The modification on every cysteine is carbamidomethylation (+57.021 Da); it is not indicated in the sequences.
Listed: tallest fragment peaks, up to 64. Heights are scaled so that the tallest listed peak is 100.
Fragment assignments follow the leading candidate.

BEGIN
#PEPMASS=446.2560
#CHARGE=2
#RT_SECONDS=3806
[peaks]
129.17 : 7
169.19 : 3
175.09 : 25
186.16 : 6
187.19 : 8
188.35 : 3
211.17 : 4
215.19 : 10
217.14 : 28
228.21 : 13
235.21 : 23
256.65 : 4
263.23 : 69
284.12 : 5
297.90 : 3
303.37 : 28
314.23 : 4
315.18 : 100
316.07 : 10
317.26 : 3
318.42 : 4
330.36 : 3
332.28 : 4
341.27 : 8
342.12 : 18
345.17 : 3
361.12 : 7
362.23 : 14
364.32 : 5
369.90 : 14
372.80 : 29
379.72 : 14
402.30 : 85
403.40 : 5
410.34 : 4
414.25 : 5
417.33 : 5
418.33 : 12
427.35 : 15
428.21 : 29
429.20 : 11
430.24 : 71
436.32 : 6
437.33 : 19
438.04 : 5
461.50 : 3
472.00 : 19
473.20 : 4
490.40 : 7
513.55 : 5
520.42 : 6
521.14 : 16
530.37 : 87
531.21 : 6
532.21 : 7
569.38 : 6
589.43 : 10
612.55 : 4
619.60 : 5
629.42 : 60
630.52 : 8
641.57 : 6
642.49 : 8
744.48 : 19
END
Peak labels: [(315.18, "y5^2"), (530.37, "y4"), (402.30, "y3"), (263.23, "b2"), (629.42, "y5"), (372.80, "y6^2"), (303.37, "y2"), (175.09, "y1"), (235.21, "a2"), (437.33, "precursor-H2O^2"), (744.48, "y6"), (362.23, "b3"), (589.43, "b5"), (630.52, "y5+i"), (490.40, "b4"), (531.21, "y4+i"), (403.40, "y3+i")]
Sequence: FDVQVKR [99%]
Chemical formula: C40H66N12O11
Error: +0.1 ppm
Matched intensity: 57%
Backbone bonds with an ion: 6 of 6
Measured neutral mass: 890.497 Da
Peptide ends: one end was not made by the enzyme
Order taken from the database: none

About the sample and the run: This sample is of Mus musculus origin. Sample details: strain: C57BL/6J; material: soleus muscle; treatment: spaceflight. The protease used was trypsin. Acquisition instrument: LTQ Orbitrap Elite. MS2 resolution: low (0.5 m/z tolerance).